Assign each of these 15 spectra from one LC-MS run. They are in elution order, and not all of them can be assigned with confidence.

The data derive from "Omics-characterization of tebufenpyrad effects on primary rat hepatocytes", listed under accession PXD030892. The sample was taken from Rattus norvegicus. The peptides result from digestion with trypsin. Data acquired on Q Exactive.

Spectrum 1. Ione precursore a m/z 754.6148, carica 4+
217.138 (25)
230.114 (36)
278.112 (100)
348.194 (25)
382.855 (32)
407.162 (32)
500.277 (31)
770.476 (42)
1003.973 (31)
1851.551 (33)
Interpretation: YNEVLTQC(+57.02)C(+57.02)TESDKAAC(+57.02)LTPKLDAVK at M+1, probability 0.60
Ions assigned: 230.114 [int TQ]; 278.112 [b2]; 407.162 [b3]; 770.476 [y7]

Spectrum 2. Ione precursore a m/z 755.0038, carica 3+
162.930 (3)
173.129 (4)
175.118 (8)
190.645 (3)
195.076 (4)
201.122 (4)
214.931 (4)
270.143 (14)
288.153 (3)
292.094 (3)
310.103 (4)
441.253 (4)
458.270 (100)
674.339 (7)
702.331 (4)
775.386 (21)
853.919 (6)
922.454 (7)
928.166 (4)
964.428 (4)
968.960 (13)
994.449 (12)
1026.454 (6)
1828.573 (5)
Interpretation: NPDNDQRGPWC(+57.02)FTTDPSVR at M+1, probability 0.55 or NPDN(+0.98)DQRGPWC(+57.02)FTTDPSVR, probability 0.25 or NPDNDQ(+0.98)RGPWC(+57.02)FTTDPSVR, probability 0.05
Either deamidation, or the instrument picked a heavier isotope.
Ions assigned (best match): 175.118 [y1]; 195.076 [b2-NH3]; 310.103 [b3-NH3]; 441.253 [y4-NH3]; 458.270 [y4]; 674.339 [y6]; 775.386 [y7]; 853.919 [y14++]; 922.454 [y8]; 994.449 [b9]

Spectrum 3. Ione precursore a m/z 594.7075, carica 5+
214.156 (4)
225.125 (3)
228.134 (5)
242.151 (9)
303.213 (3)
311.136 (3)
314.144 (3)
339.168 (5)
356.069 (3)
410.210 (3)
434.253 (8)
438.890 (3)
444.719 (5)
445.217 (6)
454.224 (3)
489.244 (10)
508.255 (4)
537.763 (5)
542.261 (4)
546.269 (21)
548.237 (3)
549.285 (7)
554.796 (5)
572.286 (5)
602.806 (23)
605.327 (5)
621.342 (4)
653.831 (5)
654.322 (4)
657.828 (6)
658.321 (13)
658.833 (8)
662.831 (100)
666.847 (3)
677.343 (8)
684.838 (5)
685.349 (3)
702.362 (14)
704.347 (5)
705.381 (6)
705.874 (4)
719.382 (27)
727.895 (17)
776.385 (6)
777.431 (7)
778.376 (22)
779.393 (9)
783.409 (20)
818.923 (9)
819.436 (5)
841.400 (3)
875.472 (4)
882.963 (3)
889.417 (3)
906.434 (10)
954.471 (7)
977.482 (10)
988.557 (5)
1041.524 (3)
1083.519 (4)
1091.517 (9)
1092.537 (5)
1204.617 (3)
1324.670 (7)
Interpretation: LQEHLRPYATDLQAQINAQTQDMKR at M+1, probability 0.99
Calculated monoisotopic mass: 2967.4985 Da | Order taken from the database: L1-Q2, E3-H4, P7-A9, K24-R25
Ions assigned: 214.156 [a2]; 225.125 [b2-NH3]; 228.134 [int IN]; 242.151 [b2]; 303.213 [y2]; 314.144 [int NAQ]; 339.168 [y5++]; 434.253 [y3]; 444.719 [y7-H2O++]; 445.217 [y7-NH3++]; 489.244 [y8++]; 508.255 [b4]; 537.763 [y9-NH3++]; 546.269 [y9++]; 548.237 [int PYATD]; 549.285 [y4]; 554.796 [b9++]; 602.806 [y10++]; 605.327 [b10++]; 621.342 [b5]; 653.831 [b11-H2O++]; 654.322 [b11-NH3++]; 657.828 [y11-H2O++]; 658.321 [y11-NH3++]; 662.831 [b11++]; 666.847 [y11++]; 677.343 [y5]; 702.362 [y12++]; 719.382 [b12++]; 777.431 [b6]; 778.376 [y6]; 783.409 [b13++]; 818.923 [b14++]; 882.963 [b15++]; 889.417 [y7-NH3]; 906.434 [y7]; 977.482 [y8]; 1091.517 [y9]; 1204.617 [y10]; 1324.670 [b11]

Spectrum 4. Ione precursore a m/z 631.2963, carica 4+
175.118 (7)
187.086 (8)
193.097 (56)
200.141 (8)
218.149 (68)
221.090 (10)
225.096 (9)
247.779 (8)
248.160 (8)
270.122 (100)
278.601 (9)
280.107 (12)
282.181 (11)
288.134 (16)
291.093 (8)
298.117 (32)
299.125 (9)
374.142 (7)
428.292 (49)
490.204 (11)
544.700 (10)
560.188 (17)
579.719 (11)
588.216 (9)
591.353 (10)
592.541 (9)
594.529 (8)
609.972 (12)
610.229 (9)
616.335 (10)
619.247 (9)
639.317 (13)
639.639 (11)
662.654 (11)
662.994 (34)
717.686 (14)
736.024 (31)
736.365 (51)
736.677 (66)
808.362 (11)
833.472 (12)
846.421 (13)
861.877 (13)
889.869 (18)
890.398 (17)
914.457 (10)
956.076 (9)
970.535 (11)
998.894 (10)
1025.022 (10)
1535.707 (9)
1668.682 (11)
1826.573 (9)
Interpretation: EWGYASHN(+0.98)GPEHWHELYPIAK, probability 0.70 or EWGYASHNGPEHWHELYPIAK at M+1, probability 0.10
Either deamidation, or the instrument picked a heavier isotope.
Ions assigned (best match): 200.141 [y2-H2O]; 218.149 [y2]; 282.181 [int PIA]; 288.134 [a2]; 298.117 [b2-H2O]; 428.292 [y4]; 591.353 [y5]; 639.317 [y16+++]; 662.994 [y17+++]; 736.365 [y19+++]; 833.472 [y7]; 846.421 [y14++]; 970.535 [y8]

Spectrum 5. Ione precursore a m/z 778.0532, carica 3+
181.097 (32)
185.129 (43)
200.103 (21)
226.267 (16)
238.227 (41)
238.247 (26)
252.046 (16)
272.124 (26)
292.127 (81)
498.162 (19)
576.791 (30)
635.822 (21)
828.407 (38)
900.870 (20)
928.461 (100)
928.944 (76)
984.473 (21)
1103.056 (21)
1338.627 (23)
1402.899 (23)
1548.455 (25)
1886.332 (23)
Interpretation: ALYQAEAFVADFKQC(+57.02)NEAKK at M+1, probability 0.90
Calculated monoisotopic mass: 2330.1365 Da | Order taken from the database: A1-L2, Y3-Q4, A5-E6, A7-V9, A10-D11, F12-N16, E17-K20
Ions assigned: 185.129 [b2]; 200.103 [int QA]; 272.124 [int AEA]; 292.127 [int YQ]; 576.791 [y9++]; 828.407 [y14++]; 928.461 [y16++]; 928.944 [b16++]; 1338.627 [y11]

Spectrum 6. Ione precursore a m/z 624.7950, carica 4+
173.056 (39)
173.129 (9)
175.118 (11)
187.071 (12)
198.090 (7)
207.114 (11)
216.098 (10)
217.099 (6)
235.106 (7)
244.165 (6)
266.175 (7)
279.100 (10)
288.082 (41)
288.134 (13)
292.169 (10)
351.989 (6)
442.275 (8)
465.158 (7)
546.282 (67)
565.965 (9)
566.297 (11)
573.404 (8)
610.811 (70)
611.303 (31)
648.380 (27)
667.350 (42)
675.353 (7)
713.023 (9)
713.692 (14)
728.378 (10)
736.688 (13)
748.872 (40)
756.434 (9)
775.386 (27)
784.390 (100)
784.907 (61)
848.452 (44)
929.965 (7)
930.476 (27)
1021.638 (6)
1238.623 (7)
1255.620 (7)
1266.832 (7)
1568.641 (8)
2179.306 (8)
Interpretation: DGDADYYKAYLEGTC(+57.02)LESLRR at M+1, probability 0.99
Calculated monoisotopic mass: 2494.1435 Da | Order taken from the database: D1-G2, D5-Y6, G13-E17, S18-R20
Ions assigned: 173.056 [b2]; 175.118 [y1]; 187.071 [int DA]; 207.114 [int AY-CO]; 235.106 [int AY]; 266.175 [y4++]; 288.082 [b3]; 465.158 [int DADY]; 546.282 [y9++]; 565.965 [y14+++]; 566.297 [y14+++ iso1]; 610.811 [y10++]; 667.350 [y11++]; 713.023 [y17+++]; 736.688 [y18+++]; 748.872 [y12++]; 756.434 [y6-NH3]; 775.386 [y13-H2O++]; 784.390 [y13++]; 848.452 [y14++]; 929.965 [y15++]

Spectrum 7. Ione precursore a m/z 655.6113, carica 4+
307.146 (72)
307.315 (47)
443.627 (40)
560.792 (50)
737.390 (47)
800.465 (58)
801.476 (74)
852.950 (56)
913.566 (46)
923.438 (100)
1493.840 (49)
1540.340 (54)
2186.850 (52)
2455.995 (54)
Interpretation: IYHSHVDAPKDIASGLIGPLILC(+57.02)K at M+2, probability 0.60
Ions assigned: 307.146 [y2]; 737.390 [b6]; 800.465 [y7]; 801.476 [y7 iso1]; 852.950 [b16++]; 913.566 [y8]; 923.438 [b8]

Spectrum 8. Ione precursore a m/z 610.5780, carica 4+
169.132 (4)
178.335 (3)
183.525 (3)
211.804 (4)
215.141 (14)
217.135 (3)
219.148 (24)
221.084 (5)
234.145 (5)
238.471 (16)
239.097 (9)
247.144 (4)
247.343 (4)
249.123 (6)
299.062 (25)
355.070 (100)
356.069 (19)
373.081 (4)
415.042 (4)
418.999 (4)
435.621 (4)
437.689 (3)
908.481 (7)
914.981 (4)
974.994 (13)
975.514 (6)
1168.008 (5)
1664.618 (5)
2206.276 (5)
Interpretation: VFELMTSLHTKLEGFQTQISK at M+2, probability 0.60
Ions assigned: 219.148 [a2]; 234.145 [y2]; 247.144 [b2]; 908.481 [y8]; 974.994 [y17++]

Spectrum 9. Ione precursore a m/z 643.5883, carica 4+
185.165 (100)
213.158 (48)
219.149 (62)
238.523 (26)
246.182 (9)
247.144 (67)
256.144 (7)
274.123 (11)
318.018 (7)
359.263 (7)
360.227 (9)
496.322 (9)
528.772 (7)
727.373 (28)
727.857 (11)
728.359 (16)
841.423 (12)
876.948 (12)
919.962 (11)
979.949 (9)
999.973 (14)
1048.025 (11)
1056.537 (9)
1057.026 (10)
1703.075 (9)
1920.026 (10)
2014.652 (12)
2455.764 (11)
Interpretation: IVFVLC(+57.02)SALNPWNKEMGDHLVK at M+1, probability 0.90
Calculated monoisotopic mass: 2569.3185 Da | Order taken from the database: I1-V2, V4-L5, S7-N10, P11-N13, K14-D18, V21-K22
Ions assigned: 185.165 [a2]; 213.158 [b2]; 219.149 [int VF-CO]; 246.182 [y2]; 247.144 [int VF]; 274.123 [int LC(+57.02)]; 359.263 [y3]; 360.227 [b3]; 496.322 [y4]; 528.772 [y9++]; 727.373 [y12++]; 919.962 [y16++]; 999.973 [y17++]; 1056.537 [y9]

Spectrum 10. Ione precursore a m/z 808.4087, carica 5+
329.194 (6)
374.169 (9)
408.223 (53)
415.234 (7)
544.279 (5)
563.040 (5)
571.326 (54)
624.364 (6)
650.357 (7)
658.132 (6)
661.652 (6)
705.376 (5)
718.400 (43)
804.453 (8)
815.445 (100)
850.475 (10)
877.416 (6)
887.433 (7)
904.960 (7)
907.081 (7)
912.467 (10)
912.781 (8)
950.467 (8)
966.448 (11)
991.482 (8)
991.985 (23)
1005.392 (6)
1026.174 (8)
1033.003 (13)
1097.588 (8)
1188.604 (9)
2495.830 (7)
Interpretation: LKAYLM(+15.99)SHALAYHTPDC(+57.02)GKQGFIDLPEFPFGLEPR at M+3, probability 0.55
Ions assigned: 408.223 [y7++]; 415.234 [int PFGL]; 544.279 [int PFGLE]; 571.326 [y5]; 718.400 [y6]; 815.445 [y7]; 1188.604 [y10]

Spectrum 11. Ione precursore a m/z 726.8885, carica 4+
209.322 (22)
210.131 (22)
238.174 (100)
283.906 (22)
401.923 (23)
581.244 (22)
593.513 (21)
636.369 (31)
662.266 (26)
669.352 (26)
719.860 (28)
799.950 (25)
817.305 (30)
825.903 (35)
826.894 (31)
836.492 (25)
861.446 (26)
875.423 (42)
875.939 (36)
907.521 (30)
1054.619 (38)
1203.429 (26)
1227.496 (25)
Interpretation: KRGIHC(+57.02)AIDASQTPDVVFASILAAFSK at M+2, probability 0.90
Calculated monoisotopic mass: 2901.5171 Da | Order taken from the database: K1-T13, P14-D15, V17-F18, S20-I21, L22-K27
Ions assigned: 636.369 [y6]; 719.860 [b13++]; 825.903 [b15++]; 836.492 [y8]; 875.423 [b16++]; 907.521 [y9]

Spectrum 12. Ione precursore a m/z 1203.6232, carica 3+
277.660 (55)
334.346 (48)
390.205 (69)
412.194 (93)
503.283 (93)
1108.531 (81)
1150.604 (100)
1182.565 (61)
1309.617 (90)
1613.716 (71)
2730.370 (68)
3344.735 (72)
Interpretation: VVGGENAKPGQIPWQVILNGEIEAFC(+57.02)GGAIINEK at M+1, probability 0.30 or VVGGENAKPGQIPWQVILN(+0.98)GEIEAFC(+57.02)GGAIINEK, probability 0.25
Either deamidation, or the instrument picked a heavier isotope.
Ions assigned (best match): 390.205 [y3]; 503.283 [y4]; 1108.531 [y10]; 1150.604 [b12]

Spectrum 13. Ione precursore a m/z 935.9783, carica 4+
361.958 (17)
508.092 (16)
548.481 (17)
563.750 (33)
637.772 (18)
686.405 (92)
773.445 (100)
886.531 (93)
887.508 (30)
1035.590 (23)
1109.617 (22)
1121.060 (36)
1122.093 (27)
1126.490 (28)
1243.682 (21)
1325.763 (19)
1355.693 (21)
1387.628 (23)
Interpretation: MDYRGDAVAFFILPDQGKMNEVEQVLSPGMLLR at M+1, probability 0.60
Ions assigned: 563.750 [b10++]; 686.405 [y6]; 773.445 [y7]; 886.531 [y8]; 1121.060 [y20++]; 1126.490 [b10]

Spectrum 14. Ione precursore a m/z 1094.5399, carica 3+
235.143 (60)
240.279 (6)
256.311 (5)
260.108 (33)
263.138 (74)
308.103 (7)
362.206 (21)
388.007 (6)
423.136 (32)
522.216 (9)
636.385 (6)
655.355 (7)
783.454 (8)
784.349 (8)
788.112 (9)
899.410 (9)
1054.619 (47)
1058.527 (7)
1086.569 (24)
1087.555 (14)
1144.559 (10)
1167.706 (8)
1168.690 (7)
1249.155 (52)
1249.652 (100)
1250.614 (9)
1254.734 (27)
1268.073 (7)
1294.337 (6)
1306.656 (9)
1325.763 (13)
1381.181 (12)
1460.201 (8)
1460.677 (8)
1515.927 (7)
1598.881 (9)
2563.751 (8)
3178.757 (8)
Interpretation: YVVC(+57.02)FDPLDGSSNIDC(+57.02)LASIGTIFGIYRK at M+1, probability 0.90
Calculated monoisotopic mass: 3279.5944 Da | Order taken from the database: Y1-V2, C4-F5, P7-D9, G10-D15, C16-L17, G21-I23, G25-K29
Ions assigned: 235.143 [a2]; 260.108 [int VC(+57.02)]; 263.138 [b2]; 362.206 [b3]; 423.136 [int C(+57.02)FD]; 636.385 [y5]; 783.454 [y6]; 784.349 [b6]; 1054.619 [y9]; 1086.569 [y20++]; 1167.706 [y10]; 1249.155 [y23++]; 1249.652 [y23++ iso1]; 1254.734 [y11]; 1306.656 [y24++]; 1325.763 [y12]; 1460.201 [y26++]; 1598.881 [y14]

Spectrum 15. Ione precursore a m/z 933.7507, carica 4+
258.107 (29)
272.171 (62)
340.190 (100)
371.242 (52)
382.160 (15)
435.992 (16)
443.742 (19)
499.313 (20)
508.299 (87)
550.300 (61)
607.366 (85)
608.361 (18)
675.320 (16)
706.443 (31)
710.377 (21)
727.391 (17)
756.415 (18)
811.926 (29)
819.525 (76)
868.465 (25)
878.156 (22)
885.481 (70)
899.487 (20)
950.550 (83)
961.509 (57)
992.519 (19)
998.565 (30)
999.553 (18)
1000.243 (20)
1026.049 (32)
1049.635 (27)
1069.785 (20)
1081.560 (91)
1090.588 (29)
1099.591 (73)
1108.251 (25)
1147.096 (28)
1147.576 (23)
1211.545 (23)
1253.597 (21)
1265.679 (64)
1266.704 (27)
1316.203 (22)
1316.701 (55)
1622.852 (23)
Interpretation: SLAKVEQELTPELLQEWLDELSEVMLVVHVPR at M+2, probability 0.85 or SLAKVEQELTPELLQ(+0.98)EWLDELSEVMLVVHVPR at M+1, probability 0.15
Either deamidation, or the instrument picked a heavier isotope.
Calculated monoisotopic mass: 3728.9699 Da | Order taken from the database: S1-Q7, P11-Q15, D19-L21, S22-E23, P31-R32
Ions assigned (best match): 258.107 [int EQ]; 272.171 [y2]; 371.242 [y3]; 508.299 [y4]; 550.300 [b10++]; 607.366 [y5]; 706.443 [y6]; 756.415 [b7]; 811.926 [y14++]; 819.525 [y7]; 868.465 [y15++]; 885.481 [b8]; 950.550 [y8]; 961.509 [y16++]; 998.565 [b9]; 1026.049 [y17++]; 1049.635 [y9]; 1081.560 [y18-NH3++]; 1099.591 [b10]; 1265.679 [y11]; 1316.203 [y22++]; 1316.701 [y22++ iso1]; 1622.852 [y14]